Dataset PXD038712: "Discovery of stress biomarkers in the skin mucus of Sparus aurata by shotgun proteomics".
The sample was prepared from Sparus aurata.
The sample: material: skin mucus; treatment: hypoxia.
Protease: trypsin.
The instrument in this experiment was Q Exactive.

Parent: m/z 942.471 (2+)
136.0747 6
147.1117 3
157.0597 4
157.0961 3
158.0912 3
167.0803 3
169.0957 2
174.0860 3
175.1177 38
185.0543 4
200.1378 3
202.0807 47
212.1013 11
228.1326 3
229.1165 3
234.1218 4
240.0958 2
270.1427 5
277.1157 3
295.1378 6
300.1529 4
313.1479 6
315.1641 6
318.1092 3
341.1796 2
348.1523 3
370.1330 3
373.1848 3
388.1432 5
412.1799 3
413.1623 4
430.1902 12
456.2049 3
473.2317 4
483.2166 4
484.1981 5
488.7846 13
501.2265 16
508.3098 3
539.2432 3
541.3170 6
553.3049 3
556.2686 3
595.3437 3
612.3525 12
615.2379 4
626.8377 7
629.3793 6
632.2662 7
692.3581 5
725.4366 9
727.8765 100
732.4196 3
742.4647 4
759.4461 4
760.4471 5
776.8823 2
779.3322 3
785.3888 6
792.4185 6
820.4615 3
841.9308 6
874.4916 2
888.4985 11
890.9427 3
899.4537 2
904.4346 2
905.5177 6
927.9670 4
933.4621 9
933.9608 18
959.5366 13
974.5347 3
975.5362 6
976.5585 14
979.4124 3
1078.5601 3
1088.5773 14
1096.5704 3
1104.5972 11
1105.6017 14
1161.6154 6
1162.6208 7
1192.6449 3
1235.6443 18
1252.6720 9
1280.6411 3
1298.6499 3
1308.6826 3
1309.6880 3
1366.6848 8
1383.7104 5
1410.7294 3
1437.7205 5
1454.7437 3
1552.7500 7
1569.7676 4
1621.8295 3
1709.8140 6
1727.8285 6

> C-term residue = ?
Arginine, written R.

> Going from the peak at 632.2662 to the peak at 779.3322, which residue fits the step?
The residue matching the gap of 147.0660 is phenylalanine (F), residue mass 147.0684.

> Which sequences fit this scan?
  SNIDAMFEAYIANLRR, 0.90

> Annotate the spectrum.
175.12 is y1 | 629.38 is y5 | 742.46 is y6 | 905.52 is y7 | 976.56 is y8 | 488.78 is y8^2 | 1105.60 is y9 | 553.30 is y9^2 | 1252.67 is y10 | 626.84 is y10^2 | 1383.71 is y11 | 692.36 is y11^2 | 1454.74 is y12 | 727.88 is y12^2 | 1569.77 is y13 | 785.39 is y13^2 | 841.93 is y14^2 | 202.08 is b2 | 315.16 is b3 | 430.19 is b4 | 501.23 is b5 | 632.27 is b6 | 779.33 is b7 | 979.41 is b9 | 1709.81 is b15 | 158.09 is y1-NH3 | 541.32 is y4-NH3 | 612.35 is y5-NH3 | 725.44 is y6-NH3 | 888.50 is y7-NH3 | 959.54 is y8-NH3 | 1088.58 is y9-NH3 | 1235.64 is y10-NH3 | 1366.68 is y11-NH3 | 1437.72 is y12-NH3 | 1552.75 is y13-NH3 | 776.88 is y13-NH3^2 | 185.05 is b2-NH3 | 412.18 is b4-H2O | 413.16 is b4-NH3 | 483.22 is b5-H2O | 484.20 is b5-NH3 | 615.24 is b6-NH3 | 174.09 is a2 | 473.23 is a5 | 933.46 is prec-H2O^2 | 933.96 is prec-NH3^2 | 200.14 is int NI-CO | 228.13 is int NI | 229.12 is int ID | 277.12 is int FE | 300.15 is int IDA | 318.11 is int DAM | 348.15 is int FEA | 136.07 is Y immonium

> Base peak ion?
The ion at m/z 727.8765 is y12^2, corresponding to the last 12 residues (AMFEAYIANLRR), charge 2+.

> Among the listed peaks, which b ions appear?
b2, b3, b4, b5, b6, b7, b9 and b15.

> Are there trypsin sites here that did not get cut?
1 missed: after R15.

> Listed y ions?
y1, y5, y6, y7, y8, y9, y10, y11, y12, y13 and y14.